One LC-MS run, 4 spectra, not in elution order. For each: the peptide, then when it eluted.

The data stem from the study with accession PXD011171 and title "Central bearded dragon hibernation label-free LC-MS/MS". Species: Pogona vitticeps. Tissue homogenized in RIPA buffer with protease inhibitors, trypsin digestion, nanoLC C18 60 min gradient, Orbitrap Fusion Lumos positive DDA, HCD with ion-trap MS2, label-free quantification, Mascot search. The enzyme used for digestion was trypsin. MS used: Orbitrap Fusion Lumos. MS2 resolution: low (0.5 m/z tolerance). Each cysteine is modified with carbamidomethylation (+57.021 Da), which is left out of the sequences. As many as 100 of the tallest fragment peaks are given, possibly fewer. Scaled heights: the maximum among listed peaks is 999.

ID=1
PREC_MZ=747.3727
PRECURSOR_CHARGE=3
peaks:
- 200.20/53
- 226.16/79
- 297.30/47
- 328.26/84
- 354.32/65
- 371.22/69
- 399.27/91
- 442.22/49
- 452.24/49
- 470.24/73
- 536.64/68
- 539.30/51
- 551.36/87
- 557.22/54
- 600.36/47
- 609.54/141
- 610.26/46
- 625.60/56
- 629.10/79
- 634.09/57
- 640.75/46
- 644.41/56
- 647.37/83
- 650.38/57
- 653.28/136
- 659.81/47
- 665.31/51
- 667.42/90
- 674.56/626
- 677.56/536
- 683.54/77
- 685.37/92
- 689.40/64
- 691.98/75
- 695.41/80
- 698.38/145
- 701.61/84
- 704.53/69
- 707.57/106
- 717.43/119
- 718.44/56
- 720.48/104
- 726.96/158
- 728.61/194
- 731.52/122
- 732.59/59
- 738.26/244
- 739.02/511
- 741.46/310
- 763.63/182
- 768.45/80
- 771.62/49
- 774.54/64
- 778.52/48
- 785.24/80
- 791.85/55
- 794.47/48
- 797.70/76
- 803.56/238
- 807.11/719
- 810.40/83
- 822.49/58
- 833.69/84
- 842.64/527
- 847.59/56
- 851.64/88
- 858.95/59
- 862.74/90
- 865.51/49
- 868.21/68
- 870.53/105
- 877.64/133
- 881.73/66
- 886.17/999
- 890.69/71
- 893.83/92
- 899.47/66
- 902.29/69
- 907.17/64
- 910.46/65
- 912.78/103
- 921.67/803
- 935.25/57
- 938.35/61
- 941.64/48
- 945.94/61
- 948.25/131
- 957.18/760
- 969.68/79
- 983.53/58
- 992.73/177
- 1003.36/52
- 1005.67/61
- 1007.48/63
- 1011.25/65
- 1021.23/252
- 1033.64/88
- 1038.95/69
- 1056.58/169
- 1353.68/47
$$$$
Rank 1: GAAGAAASASATPPSPGDAEGKRSR (0.99)
Assigned peaks: y7 = 803.56, y13 = 1353.68, y13^2 = 677.56, y15^2 = 763.63, y16^2 = 807.11, y17^2 = 842.64, y18^2 = 886.17, y19^2 = 921.67, y20^2 = 957.18, y21^2 = 992.73, y22^2 = 1021.23, y23^2 = 1056.58, b3 = 200.20, b5 = 328.26, b6 = 399.27, b7 = 470.24, b8 = 557.22, b24^2 = 1033.64, b8-H2O = 539.30, b9-H2O = 610.26, b11-H2O = 768.45, b20-H2O^2 = 810.40, precursor-H2O^3 = 741.46
Retention time: 33.4 min

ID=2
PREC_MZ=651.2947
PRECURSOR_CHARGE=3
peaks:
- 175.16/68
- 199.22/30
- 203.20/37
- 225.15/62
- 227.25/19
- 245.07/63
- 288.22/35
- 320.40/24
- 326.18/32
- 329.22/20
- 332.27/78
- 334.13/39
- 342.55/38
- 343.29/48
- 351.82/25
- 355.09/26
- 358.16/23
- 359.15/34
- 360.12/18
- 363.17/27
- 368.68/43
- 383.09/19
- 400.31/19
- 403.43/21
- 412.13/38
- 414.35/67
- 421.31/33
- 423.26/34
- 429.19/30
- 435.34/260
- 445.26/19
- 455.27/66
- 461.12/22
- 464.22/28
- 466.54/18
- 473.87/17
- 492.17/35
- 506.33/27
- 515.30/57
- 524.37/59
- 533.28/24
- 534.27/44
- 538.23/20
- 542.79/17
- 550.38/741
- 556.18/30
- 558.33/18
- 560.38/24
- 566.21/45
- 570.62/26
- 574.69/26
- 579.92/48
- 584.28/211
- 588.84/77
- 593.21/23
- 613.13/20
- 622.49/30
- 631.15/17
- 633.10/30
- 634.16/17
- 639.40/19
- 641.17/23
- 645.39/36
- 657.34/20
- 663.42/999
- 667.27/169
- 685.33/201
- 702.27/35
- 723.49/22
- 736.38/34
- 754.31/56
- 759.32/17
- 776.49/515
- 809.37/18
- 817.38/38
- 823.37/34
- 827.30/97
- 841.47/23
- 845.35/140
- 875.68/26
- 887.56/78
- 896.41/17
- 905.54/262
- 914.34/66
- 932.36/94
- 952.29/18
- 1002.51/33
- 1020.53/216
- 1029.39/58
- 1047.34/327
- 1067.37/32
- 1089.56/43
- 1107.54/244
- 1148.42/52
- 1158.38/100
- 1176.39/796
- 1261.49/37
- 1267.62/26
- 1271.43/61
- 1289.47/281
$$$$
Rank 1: SHTEETCSDELIDFLR (0.98)
Assigned peaks: y1 = 175.16, y2 = 288.22, y3 = 435.34, y4 = 550.38, y5 = 663.42, y5^2 = 332.27, y6 = 776.49, y7 = 905.54, y8 = 1020.53, y9 = 1107.54, y10 = 1267.62, b2 = 225.15, b3 = 326.18, b4 = 455.27, b5 = 584.28, b6 = 685.33, b7 = 845.35, b8 = 932.36, b9 = 1047.34, b9^2 = 524.37, b10 = 1176.39, b10^2 = 588.84, b11 = 1289.47, y4-NH3 = 533.28, y7-H2O = 887.56, b5-H2O = 566.21, b6-H2O = 667.27, b7-H2O = 827.30, b8-H2O = 914.34, b9-H2O = 1029.39, b10-H2O = 1158.38
Retention time: 59.1 min

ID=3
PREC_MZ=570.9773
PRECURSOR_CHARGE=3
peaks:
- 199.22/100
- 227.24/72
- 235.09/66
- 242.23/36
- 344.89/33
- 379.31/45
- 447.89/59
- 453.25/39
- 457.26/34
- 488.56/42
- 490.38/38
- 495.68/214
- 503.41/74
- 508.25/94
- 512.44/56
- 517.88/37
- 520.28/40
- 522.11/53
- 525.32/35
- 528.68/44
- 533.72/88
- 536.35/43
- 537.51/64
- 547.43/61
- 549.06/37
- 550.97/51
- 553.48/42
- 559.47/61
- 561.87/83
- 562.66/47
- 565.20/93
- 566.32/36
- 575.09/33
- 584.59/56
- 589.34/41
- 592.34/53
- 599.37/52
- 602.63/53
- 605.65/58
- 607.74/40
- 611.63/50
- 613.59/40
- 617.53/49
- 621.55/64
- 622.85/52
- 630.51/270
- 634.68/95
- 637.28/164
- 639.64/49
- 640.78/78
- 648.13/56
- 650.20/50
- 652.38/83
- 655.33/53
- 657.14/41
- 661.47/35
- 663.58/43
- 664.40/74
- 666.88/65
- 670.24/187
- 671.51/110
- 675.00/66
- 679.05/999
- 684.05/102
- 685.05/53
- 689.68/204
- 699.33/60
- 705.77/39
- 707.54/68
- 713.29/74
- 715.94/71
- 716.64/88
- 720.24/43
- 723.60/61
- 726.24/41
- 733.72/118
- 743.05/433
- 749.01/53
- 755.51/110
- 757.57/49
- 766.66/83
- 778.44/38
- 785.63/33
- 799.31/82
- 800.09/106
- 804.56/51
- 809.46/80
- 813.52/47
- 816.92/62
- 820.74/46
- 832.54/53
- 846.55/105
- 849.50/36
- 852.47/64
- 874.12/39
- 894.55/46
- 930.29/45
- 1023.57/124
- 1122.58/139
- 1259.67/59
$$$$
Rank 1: LLKPHVEEKEEGFR (0.99)
Assigned peaks: y3 = 379.31, y4 = 508.25, y5 = 637.28, y7 = 894.55, y8 = 1023.57, y9 = 1122.58, y9^2 = 561.87, y10 = 1259.67, y10^2 = 630.51, y11^2 = 679.05, y12^2 = 743.05, y12^3 = 495.68, y13^2 = 799.31, y13^3 = 533.72, b2 = 227.24, b5 = 589.34, b6-NH3 = 671.51, a2 = 199.22, precursor-H2O^3 = 565.20
Retention time: 39.0 min

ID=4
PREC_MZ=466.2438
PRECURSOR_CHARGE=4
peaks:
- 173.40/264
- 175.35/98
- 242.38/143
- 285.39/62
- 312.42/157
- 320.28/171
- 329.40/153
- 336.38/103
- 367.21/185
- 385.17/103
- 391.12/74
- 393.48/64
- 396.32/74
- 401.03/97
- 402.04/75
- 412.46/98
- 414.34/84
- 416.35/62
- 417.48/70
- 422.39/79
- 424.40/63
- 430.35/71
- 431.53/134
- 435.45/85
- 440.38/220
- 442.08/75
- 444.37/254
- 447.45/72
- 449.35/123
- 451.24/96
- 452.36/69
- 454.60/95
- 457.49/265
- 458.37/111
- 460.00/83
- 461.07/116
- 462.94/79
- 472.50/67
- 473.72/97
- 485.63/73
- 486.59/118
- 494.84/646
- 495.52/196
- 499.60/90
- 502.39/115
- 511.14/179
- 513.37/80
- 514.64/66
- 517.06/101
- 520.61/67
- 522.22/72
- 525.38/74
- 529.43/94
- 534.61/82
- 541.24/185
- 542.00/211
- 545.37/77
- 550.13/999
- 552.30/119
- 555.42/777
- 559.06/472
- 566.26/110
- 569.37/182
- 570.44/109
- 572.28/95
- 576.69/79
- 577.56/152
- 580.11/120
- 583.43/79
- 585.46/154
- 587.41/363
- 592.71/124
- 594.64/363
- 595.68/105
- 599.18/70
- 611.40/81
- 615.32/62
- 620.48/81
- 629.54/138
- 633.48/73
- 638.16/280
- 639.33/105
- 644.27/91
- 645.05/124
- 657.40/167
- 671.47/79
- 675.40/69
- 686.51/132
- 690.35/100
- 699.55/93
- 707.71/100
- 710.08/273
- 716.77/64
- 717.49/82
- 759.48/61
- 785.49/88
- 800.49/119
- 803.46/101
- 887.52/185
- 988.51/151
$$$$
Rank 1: LQSTGTSAQTSNVFKHR (0.99)
Assigned peaks: y1 = 175.35, y3 = 440.38, y4 = 587.41, y5 = 686.51, y6 = 800.49, y7 = 887.52, y8 = 988.51, y8^2 = 494.84, y9^2 = 559.06, y10^2 = 594.64, y11^2 = 638.16, b2 = 242.38, b3 = 329.40, b4 = 430.35, b7 = 675.40, y3-H2O = 422.39, y9-H2O^2 = 550.13, b7-H2O = 657.40
Retention time: 37.2 min